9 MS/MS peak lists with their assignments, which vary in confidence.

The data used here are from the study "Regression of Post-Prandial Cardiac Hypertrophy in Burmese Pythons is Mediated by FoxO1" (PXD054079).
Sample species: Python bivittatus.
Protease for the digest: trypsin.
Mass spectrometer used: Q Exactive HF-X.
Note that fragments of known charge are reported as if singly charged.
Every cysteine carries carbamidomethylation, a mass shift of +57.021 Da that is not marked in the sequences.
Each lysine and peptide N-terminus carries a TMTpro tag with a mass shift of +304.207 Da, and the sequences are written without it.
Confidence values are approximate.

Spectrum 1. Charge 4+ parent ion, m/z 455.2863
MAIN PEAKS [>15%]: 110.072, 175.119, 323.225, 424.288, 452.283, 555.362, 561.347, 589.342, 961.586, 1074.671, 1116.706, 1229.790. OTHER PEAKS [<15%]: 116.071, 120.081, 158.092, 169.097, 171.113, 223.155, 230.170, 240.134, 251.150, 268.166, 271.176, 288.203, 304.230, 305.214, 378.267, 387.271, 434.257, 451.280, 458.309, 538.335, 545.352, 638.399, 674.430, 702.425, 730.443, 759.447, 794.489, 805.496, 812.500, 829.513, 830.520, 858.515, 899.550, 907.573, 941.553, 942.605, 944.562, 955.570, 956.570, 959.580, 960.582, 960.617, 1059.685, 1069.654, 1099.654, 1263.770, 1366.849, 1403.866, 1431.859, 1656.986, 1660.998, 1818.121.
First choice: unassigned

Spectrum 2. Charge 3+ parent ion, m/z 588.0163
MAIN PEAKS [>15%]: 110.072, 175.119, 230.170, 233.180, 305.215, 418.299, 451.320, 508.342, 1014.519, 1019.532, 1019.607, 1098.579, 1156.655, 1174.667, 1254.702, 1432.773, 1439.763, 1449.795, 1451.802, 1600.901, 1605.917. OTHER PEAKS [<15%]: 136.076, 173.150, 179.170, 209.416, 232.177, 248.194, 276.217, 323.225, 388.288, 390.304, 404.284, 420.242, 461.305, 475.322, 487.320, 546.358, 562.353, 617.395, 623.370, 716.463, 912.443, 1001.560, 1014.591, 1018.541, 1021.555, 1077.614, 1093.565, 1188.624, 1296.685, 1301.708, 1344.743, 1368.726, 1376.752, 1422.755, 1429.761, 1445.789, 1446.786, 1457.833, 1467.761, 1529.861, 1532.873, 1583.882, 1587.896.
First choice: IKCEDGK
Estimated confidence: more likely than not
Peak labels: 451.320 -> y1 +K, 508.342 -> y2 +G, 623.370 -> y3 +D, 912.443 -> y5 +CE, 1344.743 -> y6 +K, 418.299 -> b1 +I, 1254.702 -> b5, 390.304 -> a1, 305.215 -> tag ion

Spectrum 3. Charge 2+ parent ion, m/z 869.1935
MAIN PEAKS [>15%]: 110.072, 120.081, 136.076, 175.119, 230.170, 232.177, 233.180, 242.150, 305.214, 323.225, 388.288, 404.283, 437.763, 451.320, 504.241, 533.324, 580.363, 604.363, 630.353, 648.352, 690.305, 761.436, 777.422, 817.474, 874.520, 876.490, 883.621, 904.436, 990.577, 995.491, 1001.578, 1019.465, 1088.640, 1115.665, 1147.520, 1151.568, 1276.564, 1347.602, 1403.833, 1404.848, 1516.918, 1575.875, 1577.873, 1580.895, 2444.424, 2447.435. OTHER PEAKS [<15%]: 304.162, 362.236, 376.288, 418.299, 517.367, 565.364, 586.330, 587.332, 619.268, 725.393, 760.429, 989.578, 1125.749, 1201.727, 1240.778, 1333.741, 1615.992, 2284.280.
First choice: unassigned

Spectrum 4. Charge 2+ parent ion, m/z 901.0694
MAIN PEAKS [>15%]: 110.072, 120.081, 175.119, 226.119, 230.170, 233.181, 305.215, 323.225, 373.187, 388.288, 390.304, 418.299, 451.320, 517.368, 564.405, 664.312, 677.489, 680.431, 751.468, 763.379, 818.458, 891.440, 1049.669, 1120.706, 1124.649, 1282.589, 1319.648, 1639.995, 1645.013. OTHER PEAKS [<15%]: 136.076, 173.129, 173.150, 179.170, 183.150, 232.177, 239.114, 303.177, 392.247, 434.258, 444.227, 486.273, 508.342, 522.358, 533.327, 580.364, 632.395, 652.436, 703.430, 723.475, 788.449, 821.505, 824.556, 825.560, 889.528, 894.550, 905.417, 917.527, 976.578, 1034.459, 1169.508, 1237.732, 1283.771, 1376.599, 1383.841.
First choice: unassigned

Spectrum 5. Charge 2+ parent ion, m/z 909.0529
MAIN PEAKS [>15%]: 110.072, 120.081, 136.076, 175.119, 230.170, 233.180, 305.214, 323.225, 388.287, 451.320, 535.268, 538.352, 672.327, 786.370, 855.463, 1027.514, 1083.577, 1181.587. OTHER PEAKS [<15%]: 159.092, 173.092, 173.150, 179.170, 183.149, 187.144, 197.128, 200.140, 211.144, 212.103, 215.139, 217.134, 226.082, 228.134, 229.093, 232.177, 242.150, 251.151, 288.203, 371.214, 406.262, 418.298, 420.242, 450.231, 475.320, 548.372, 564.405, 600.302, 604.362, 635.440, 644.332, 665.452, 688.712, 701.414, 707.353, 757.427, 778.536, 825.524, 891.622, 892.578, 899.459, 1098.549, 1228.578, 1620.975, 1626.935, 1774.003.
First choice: no reliable match

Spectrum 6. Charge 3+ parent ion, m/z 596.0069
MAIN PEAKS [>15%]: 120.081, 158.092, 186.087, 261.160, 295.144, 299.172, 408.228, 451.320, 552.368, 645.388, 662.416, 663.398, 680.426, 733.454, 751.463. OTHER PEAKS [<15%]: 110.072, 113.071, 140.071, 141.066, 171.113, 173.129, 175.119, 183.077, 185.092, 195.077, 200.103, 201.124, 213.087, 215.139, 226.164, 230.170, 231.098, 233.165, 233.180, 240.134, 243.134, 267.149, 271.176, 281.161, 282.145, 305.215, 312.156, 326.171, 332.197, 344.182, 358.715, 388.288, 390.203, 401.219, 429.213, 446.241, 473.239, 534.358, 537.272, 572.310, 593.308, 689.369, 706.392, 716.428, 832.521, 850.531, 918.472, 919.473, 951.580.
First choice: no reliable match

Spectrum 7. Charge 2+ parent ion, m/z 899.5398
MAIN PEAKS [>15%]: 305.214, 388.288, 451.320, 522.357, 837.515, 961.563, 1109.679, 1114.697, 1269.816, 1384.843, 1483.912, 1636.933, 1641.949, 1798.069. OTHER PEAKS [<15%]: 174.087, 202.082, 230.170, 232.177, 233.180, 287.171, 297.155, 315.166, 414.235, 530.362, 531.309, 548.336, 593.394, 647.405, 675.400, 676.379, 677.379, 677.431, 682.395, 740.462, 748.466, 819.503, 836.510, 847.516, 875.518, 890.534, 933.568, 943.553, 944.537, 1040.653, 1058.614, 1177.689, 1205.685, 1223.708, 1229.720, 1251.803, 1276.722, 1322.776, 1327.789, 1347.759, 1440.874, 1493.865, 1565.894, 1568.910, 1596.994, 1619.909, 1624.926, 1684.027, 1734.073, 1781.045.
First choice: NGLNLELFAAK
Estimated confidence: more likely than not
Peak labels: 451.320 -> y1 +K, 522.357 -> y2 +A, 593.394 -> y3 +A, 740.462 -> y4 +F, 548.336 -> y7^2 +LEL, 1058.614 -> b7, 1205.685 -> b8 +F, 1276.722 -> b9 +A, 1347.759 -> b10 +A, 1177.689 -> a8, 890.534 -> parent-18^2, 1798.069 -> parent, 305.214 -> tag ion

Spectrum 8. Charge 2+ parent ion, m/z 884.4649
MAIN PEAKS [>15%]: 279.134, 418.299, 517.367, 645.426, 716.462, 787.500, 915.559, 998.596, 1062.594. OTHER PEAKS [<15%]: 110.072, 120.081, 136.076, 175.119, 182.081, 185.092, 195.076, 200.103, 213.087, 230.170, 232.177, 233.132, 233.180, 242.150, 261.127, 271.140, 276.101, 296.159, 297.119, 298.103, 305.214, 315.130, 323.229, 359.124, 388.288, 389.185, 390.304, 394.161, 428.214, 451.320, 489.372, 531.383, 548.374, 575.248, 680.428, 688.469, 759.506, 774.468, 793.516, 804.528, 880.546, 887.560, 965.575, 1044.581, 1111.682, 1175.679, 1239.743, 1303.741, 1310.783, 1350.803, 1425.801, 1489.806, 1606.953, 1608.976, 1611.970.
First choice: none found

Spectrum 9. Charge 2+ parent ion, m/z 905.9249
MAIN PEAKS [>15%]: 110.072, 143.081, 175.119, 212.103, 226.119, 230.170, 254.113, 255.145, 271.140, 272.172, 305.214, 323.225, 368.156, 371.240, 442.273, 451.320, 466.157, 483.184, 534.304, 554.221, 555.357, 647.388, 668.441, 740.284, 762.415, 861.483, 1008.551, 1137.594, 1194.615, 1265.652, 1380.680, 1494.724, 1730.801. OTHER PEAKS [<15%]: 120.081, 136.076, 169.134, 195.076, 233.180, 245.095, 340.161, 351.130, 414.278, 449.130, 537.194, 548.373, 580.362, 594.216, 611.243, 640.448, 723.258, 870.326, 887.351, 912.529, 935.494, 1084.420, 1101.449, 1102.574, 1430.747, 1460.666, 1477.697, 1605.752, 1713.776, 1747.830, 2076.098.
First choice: unidentified